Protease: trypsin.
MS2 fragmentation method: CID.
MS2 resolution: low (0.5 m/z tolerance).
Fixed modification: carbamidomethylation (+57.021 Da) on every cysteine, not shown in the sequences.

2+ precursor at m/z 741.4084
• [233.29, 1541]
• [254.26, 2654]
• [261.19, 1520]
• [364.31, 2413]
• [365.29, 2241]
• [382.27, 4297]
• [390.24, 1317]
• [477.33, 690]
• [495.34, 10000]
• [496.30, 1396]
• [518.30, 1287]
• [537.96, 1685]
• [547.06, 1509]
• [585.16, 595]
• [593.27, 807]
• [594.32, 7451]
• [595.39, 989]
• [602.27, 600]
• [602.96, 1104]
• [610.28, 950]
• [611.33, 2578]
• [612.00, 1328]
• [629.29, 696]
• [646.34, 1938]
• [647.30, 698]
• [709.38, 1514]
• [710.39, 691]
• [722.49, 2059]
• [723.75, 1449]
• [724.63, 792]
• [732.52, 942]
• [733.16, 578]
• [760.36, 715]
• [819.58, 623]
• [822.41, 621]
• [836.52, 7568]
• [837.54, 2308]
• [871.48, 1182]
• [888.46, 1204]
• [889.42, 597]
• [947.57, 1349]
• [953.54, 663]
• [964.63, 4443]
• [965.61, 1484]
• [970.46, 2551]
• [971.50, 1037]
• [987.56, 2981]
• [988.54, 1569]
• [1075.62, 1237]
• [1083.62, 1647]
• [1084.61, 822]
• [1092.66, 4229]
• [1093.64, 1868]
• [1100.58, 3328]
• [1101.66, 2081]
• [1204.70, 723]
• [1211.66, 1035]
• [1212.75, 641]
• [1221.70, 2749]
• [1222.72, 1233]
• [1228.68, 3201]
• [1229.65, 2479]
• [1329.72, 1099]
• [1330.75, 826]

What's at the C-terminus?
Lysine, symbol K.

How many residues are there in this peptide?
Number of residues: 12.

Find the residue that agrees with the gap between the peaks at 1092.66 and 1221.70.
Measured gap 129.04 versus residue mass 129.04: a match to glutamate (E).

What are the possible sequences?
1. FLEQQNQVLQTK[Label:13C(6)] (0.99)

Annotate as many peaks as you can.
233.29	a2
254.26	y2
261.19	b2
364.31	y3-H2O
382.27	y3
390.24	b3
477.33	y4-H2O
495.34	y4
496.30	y4 13C
518.30	b4
537.96	y9-H2O^2+
547.06	y9^2+
594.32	y5
595.39	y5 13C
602.27	y10-H2O^2+
611.33	y10^2+
629.29	b5-NH3
646.34	b5
647.30	b5 13C
722.49	y6
732.52	parent-H2O^2+
733.16	parent-NH3^2+
760.36	b6
819.58	y7-NH3
836.52	y7
837.54	y7 13C
871.48	b7-NH3
888.46	b7
889.42	b7 13C
947.57	y8-NH3
964.63	y8
965.61	y8 13C
970.46	b8-NH3
971.50	b8-NH3 13C
987.56	b8
988.54	b8 13C
1075.62	y9-NH3
1083.62	b9-NH3
1084.61	b9-NH3 13C
1092.66	y9
1093.64	y9 13C
1100.58	b9
1101.66	b9 13C
1204.70	y10-NH3
1211.66	b10-NH3
1212.75	b10-NH3 13C
1221.70	y10
1222.72	y10 13C
1228.68	b10
1229.65	b10 13C
1329.72	b11
1330.75	b11 13C

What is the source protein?
Keratin, type II cytoskeletal 73 (Krt73, Q6NXH9), residues 151 to 162; the same sequence is also encoded elsewhere (other genes: 6).

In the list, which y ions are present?
y2, y3, y4, y5, y6, y7, y8, y9 and y10.

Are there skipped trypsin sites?
Missed sites: 0.